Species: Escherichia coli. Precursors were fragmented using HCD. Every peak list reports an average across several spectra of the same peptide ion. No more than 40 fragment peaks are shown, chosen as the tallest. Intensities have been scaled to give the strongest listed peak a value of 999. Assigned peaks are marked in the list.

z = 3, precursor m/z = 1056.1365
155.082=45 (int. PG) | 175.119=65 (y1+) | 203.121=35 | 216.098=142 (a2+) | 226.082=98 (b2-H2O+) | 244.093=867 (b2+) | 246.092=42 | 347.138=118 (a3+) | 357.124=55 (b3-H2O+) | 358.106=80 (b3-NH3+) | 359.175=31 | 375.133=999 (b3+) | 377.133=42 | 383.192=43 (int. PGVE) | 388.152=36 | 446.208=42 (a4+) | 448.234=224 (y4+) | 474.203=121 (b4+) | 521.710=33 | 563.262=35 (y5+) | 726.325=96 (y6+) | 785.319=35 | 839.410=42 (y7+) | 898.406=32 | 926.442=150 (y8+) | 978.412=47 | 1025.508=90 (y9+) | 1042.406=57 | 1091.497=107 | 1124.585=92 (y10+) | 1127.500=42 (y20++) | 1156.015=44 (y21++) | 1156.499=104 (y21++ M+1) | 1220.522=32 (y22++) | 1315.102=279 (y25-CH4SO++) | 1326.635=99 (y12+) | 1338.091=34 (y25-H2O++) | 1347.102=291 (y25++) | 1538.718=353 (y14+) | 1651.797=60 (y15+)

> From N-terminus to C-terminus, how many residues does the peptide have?
It has 29 residues.

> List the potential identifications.
NEMVPGVEGGM(+15.99)TC(+57.02)HLPDSDVVSIYDAAMR
Reliability: 99%